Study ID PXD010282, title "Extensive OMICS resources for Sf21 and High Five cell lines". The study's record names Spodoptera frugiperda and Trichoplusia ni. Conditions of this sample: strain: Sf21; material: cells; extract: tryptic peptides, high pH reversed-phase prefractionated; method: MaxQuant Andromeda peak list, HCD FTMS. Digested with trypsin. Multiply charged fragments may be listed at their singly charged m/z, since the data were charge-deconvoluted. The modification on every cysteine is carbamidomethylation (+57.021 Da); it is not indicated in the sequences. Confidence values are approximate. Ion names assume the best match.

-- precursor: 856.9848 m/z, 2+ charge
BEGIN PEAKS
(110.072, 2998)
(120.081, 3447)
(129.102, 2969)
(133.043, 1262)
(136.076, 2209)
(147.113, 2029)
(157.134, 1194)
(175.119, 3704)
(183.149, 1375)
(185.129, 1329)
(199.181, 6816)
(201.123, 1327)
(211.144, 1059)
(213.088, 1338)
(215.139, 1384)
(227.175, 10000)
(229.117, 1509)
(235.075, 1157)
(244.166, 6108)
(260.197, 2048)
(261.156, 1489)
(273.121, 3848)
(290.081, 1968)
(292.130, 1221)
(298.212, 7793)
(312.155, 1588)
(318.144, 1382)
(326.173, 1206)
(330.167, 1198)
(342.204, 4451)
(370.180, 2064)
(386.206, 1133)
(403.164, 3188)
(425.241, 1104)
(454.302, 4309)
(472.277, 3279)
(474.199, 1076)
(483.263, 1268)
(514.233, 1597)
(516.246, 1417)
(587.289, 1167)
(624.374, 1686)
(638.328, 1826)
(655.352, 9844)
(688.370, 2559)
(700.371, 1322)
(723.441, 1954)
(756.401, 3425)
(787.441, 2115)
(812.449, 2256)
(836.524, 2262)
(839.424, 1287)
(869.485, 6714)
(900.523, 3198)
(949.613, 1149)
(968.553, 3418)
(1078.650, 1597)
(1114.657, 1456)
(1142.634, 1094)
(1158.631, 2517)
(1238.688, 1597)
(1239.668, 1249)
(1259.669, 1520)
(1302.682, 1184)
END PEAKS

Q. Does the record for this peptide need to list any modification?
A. Yes; oxidation on M11.

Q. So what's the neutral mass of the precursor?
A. (m/z − 1.00728) × 2 = 1711.955 Da.

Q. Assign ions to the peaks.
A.
ion	m/z
y1	147.113
y2	244.166
y4	454.302
y6	688.370
y7	787.441
y8	900.523
y11	1302.682
b2	227.175
b3	298.212
b6	700.371
b11	1259.669
y1-H2O	129.102
y6-CH4SO	624.374
y7-CH4SO	723.441
y8-CH4SO	836.524
y9-CH4SO	949.613
y10-CH4SO	1078.650
y11-CH4SO	1238.688
a2	199.181
internal-LCE	403.164
internal-ALCE	474.199
internal-LCEI	516.246
imm C(cam)	133.043

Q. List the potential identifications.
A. LLALCEILVSM(ox)PLPK
Estimated confidence: very strong

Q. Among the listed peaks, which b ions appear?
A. b2, b3, b6 and b11.

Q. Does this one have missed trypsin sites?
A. No, none.

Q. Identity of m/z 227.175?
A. The ion b2 gives the peak at m/z 227.175; it corresponds to the first 2 residues (LL), charge 1+.

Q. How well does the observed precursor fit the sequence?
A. The m/z should be 856.9881 in theory, so the error is -3.8 ppm.